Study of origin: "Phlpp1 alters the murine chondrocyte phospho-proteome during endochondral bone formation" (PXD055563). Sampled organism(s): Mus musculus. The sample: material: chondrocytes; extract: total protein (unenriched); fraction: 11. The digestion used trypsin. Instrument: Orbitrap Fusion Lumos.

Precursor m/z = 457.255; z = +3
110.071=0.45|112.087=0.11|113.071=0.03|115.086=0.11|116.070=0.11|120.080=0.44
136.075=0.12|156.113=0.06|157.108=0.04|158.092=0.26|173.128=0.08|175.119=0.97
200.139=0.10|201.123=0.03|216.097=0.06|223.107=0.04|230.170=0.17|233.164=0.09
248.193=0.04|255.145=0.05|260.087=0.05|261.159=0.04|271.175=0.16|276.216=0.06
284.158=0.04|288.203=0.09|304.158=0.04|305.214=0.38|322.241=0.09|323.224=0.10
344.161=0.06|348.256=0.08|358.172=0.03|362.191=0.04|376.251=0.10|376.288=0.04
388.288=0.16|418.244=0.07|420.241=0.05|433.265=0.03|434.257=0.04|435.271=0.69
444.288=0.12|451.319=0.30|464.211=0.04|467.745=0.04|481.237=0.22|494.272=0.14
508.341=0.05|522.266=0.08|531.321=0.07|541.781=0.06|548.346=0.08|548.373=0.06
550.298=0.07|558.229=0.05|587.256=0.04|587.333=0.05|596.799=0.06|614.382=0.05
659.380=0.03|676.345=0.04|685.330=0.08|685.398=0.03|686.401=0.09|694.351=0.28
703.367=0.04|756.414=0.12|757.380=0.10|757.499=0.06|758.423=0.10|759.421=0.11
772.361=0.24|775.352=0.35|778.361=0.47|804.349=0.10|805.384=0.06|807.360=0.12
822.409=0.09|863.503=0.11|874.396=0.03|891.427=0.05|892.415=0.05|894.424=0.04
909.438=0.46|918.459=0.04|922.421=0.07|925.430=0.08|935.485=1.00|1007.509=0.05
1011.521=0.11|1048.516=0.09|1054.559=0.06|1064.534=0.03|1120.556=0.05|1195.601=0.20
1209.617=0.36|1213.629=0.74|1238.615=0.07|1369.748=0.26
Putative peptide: (tmtpro)-RSQSGDFLR
How sure: 0.99
Elemental formula: C52[13C]7H97N17[15N]2O18
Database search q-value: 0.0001
Protein match: Peptidyl-prolyl cis-trans isomerase FKBP9 (Fkbp9, Q9Z247)
Peak labels:
- imm R-NH3, 112.087
- imm F, 120.080
- y1-H2O, 157.108
- y1-NH3, 158.092
- y1, 175.119
- internal-SGD, 260.087
- y2-NH3, 271.175
- y2, 288.203
- tag ion, 305.214
- y3-NH3, 418.244
- y3, 435.271
- b2-NH3, 531.321
- b7²⁺, 541.781
- b2, 548.346
- y4, 550.298
- b3-NH3, 659.380
- y6-H2O, 676.345
- y6, 694.351
- y7-NH3, 805.384
- y7, 822.409
- y8-H2O, 891.427
- y8-NH3, 892.415
- y8, 909.438
- b6-NH3, 918.459
- b6, 935.485
- b7-H2O, 1064.534
- precursor, 1369.748